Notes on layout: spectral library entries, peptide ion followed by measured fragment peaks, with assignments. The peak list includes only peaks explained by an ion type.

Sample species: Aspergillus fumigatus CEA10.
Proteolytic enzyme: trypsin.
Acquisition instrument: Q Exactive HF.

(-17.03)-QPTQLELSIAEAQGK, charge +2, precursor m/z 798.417
209.093 37 b2
230.113 86 int TQ
327.167 64 int PTQ
332.193 40 y3
403.228 51 y4
438.198 100 b4
532.274 55 y5
551.282 55 b5
603.305 61 y6
803.423 55 y8
916.503 27 y9
1045.557 33 y10
Chance of being right: 99%